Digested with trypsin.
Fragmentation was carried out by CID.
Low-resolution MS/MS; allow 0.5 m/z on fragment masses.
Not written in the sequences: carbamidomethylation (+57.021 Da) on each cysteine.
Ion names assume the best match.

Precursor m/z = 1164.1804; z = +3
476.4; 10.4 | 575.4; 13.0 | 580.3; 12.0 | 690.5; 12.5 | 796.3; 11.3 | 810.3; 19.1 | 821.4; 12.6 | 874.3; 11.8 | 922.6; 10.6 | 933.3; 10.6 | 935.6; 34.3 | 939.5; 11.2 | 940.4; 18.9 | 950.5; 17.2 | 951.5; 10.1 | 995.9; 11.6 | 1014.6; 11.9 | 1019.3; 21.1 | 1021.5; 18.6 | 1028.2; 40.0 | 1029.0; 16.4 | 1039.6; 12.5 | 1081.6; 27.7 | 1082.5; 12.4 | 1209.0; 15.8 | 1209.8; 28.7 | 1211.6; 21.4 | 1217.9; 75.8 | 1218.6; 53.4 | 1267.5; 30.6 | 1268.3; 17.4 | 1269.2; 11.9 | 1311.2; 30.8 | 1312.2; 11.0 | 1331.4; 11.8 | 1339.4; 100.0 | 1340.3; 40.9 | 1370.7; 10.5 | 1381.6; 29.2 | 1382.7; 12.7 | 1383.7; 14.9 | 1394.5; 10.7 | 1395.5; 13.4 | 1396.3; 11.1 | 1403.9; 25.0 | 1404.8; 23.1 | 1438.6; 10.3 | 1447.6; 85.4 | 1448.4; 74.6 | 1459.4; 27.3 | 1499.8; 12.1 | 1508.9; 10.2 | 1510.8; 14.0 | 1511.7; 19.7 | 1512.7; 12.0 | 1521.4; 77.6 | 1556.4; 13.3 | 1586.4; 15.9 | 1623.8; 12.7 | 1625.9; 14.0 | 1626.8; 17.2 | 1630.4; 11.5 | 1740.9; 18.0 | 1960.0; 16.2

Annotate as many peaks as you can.
ion	m/z
y(25)^2	1339.4
y(27)^2	1447.6
y(22)^2	1217.9
y(18)^2	1028.2
y(23)^2	1267.5
y(12)	1381.6
y(9)	1081.6
y(26)^2	1403.9
b(9)-H2O	940.4
y(15)	1740.9
y(8)	950.5
y(30)-H2O^2	1626.8
y(13)	1510.8
y(14)	1625.9
y(5)	575.4
y(12)+i	1382.7
y(7)	821.4
b(10)-H2O	1039.6
y(6)	690.5
y(9)+i	1082.5
b(5)-H2O	580.3
y(28)^3	1014.6
y(24)^3	874.3
b(7)-H2O	796.3
y(4)	476.4
y(8)+i	951.5

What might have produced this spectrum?
YGTEFSEGSVNPPASVKDDEGNEMEMDVIESK
Est. probability: 98%

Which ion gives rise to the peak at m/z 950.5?
m/z 950.5, ion y(8), the last 8 residues (EMDVIESK), charge 1+.

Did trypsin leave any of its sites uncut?
The enzyme failed to cut after K17, giving a count of 1.

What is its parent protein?
Uncharacterized protein (B9G79_07195, A0A1Z3N7B4, Bdellovibrio bacteriovorus), residues 118 to 149.

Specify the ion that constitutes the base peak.
The signal at m/z 1339.4 is annotated y(25)^2: the last 25 residues (GSVNPPASVKDDEGNEMEMDVIESK), charge 2+.